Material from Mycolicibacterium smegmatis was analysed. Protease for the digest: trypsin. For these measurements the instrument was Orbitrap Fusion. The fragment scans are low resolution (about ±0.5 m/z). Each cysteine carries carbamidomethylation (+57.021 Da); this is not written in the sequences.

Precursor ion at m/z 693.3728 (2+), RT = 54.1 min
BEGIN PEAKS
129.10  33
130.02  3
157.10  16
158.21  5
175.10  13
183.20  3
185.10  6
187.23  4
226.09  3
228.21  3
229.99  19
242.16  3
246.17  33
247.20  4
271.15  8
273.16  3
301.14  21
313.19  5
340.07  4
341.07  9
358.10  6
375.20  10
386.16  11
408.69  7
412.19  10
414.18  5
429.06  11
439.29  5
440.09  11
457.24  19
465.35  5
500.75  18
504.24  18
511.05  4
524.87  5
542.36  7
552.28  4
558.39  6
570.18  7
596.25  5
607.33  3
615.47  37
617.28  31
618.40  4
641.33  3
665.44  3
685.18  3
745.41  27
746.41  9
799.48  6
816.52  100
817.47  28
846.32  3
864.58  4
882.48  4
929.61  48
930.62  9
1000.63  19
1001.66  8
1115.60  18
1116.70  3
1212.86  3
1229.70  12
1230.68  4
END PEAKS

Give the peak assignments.
y1 175.10, y2 246.17, y3 375.20, y4 504.24, y5 617.28, y6 745.41, y7 816.52, y7++ 408.69, y8 929.61, y8++ 465.35, y9 1000.63, y9++ 500.75, y10 1115.60, y10++ 558.39, y11 1229.70, y11++ 615.47, b2 157.10, b3 271.15, b4 386.16, b5 457.24, b6 570.18, b7 641.33, b9 882.48, y2-H2O 228.21, y7-NH3 799.48, b5-H2O 439.29, b5-NH3 440.09, b6-H2O 552.28, b9-H2O 864.58, a2 129.10, a6 542.36, y5 iso1 618.40, y6 iso1 746.41, y7 iso1 817.47, y8 iso1 930.62, y9 iso1 1001.66, y10 iso1 1116.70, y11 iso1 1230.68

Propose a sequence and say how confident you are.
{"GVNDAIAKLEEAR": 0.99}

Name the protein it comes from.
Superoxide dismutase [Mn] (sodA, A0R652), residues 39 to 51 (shared; other genes: 1).

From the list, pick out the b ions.
b2, b3, b4, b5, b6, b7 and b9.